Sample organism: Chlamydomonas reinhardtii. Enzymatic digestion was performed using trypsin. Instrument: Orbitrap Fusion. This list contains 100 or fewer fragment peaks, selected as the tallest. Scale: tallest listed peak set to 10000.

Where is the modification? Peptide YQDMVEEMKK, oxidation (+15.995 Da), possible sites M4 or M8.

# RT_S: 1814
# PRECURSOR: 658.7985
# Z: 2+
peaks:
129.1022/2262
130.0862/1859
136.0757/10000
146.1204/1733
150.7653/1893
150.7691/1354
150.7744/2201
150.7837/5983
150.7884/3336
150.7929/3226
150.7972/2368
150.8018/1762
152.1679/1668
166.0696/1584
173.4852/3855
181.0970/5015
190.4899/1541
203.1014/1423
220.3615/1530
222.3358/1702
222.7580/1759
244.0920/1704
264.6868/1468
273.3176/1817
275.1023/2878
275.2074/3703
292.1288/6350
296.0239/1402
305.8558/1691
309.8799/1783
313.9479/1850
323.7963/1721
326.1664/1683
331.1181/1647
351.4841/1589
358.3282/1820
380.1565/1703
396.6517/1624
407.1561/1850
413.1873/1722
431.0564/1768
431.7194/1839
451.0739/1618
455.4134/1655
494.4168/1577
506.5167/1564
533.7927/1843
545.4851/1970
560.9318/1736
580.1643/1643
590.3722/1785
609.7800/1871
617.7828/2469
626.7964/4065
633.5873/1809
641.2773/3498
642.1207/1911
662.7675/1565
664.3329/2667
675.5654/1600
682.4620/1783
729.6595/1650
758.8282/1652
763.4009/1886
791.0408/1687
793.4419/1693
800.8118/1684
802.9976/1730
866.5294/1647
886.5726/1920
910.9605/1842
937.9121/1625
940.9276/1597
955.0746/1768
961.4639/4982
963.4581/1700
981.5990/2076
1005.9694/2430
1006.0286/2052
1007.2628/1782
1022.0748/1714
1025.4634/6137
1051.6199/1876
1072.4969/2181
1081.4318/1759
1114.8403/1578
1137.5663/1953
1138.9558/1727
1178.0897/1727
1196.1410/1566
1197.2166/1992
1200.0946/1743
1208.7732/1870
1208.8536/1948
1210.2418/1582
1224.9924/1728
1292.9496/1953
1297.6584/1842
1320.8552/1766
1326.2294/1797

ion(s): y5 at 664.3329 and y6 at 763.4009 | fits: M4 | does not fit: M8. It is on M4, making the peptide YQDM(ox)VEEMKK.

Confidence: high, 99%
Annotation:
  129.1022 y1-H2O
  130.0862 y1-NH3
  136.0757 Y immonium
  275.1023 b2-NH3
  275.2074 y2
  292.1288 b2
  407.1561 b3
  626.7964 precursor-CH4SO^2
  664.3329 y5
  763.4009 y6
  961.4639 y8-CH4SO
  1025.4634 y8